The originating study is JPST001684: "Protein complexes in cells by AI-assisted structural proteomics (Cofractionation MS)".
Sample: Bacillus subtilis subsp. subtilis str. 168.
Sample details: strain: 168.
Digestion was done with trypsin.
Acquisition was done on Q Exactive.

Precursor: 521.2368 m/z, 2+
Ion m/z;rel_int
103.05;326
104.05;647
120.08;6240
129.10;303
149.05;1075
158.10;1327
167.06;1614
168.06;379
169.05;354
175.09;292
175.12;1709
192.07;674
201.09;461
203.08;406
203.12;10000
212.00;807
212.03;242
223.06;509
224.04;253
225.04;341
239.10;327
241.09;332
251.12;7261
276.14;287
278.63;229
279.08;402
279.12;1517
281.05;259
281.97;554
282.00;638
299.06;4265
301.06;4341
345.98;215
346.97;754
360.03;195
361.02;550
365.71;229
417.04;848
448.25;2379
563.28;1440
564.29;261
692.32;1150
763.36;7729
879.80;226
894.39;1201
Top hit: FMAEDSSVR, 99%
Theoretical neutral mass: 1040.4597 Da
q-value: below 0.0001
Source protein: Surfactin synthase subunit 2 (srfAB, Q04747)
Annotated peaks:
104.05,immonium M
120.08,immonium F
175.09,int. MA-CO
175.12,y1+
201.09,int. AE
203.08,int. MA
251.12,a2+
279.12,b2+
448.25,y4+
563.28,y5+
692.32,y6+
763.36,y7+
894.39,y8+